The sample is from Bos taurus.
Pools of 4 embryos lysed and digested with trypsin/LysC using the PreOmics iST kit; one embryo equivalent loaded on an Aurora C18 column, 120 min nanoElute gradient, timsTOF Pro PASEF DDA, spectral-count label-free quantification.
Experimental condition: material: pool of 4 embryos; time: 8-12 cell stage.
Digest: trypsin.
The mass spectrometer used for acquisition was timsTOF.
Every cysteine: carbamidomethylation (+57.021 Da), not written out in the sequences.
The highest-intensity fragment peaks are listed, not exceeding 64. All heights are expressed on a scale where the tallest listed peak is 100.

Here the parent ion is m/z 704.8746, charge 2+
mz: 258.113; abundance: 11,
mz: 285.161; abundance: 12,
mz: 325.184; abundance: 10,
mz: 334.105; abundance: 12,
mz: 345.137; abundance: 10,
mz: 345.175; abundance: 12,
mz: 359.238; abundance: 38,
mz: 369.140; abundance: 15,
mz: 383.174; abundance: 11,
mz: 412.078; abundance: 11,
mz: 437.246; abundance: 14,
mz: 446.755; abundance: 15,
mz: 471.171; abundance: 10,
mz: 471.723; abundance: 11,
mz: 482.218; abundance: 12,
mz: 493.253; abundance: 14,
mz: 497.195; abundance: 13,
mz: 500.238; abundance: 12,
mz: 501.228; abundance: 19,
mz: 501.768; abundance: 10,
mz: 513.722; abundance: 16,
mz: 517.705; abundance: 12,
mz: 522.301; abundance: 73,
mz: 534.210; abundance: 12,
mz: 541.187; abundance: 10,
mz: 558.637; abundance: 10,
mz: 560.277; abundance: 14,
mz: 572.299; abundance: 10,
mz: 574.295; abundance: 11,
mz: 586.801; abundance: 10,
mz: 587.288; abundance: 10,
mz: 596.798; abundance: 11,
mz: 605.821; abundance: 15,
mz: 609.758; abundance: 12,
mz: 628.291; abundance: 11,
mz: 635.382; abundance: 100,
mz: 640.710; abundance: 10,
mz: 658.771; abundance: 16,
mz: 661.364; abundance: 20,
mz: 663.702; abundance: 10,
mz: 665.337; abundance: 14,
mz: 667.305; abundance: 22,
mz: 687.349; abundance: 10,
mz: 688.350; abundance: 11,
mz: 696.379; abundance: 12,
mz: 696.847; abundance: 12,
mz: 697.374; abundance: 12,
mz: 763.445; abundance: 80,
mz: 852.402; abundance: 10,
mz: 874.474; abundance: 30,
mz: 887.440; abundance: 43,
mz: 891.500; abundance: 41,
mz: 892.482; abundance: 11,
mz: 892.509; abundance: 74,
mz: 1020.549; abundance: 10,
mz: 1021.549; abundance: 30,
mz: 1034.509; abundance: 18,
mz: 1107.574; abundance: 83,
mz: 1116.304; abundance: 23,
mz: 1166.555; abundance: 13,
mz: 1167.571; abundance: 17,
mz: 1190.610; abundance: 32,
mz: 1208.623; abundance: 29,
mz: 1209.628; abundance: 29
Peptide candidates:
1) SLTSEQQIYAIR (0.99)
PTMs: none
Backbone bonds with an ion: 9 of 11
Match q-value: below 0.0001
Precursor neutral mass: 1407.735 Da
Stretches of unproven order: A10-R12
Explained peaks:
345.137 → SEQ internal
359.238 → y3
500.238 → b5-H2O
501.768 → y8-H2O^2
522.301 → y4
628.291 → b6-H2O
635.382 → y5
661.364 → y11^2
763.445 → y6
874.474 → y7-NH3
887.440 → b8
891.500 → y7
1020.549 → y8
1107.574 → y9
1190.610 → y10-H2O
1208.623 → y10
1209.628 → y10 iso1